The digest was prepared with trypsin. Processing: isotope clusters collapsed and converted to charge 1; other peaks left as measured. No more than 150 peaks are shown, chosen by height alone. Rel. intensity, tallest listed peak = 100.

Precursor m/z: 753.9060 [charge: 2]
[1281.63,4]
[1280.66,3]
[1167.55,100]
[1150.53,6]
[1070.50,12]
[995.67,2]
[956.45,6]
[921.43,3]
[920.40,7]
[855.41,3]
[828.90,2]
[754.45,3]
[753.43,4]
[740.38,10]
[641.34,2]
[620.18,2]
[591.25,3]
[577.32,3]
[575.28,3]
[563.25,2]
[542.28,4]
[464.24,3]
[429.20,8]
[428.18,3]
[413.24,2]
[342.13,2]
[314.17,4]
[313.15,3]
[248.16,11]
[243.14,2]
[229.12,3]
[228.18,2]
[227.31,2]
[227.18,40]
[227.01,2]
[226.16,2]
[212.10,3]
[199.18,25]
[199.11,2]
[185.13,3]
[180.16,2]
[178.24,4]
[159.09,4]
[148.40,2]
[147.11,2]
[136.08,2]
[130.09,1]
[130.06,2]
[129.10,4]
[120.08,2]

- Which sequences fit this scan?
  LLLPNTDYLTDTK (confidence 99%)

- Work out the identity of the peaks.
  129.10 = y1-H2O, 130.09 = y1-NH3, 136.08 = imm. Y, 147.11 = y1, 199.18 = a2, 212.10 = internal-PN, 227.18 = b2, 228.18 = b2 13C, 248.16 = y2, 313.15 = internal-PNT, 428.18 = internal-PNTD, 464.24 = y4, 575.28 = y10-H2O^2, 577.32 = y5, 740.38 = y6, 855.41 = y7, 956.45 = y8, 1070.50 = y9, 1150.53 = y10-NH3, 1167.55 = y10, 1280.66 = y11

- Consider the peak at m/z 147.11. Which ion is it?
  At m/z 147.11 the ion is y1, which denotes the last residue (K), charge 1+.

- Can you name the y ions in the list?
  y1, y2, y4, y5, y6, y7, y8, y9, y10 and y11.

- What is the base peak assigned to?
  You are looking at y10 at m/z 1167.55, which corresponds to the last 10 residues (PNTDYLTDTK), charge 1+.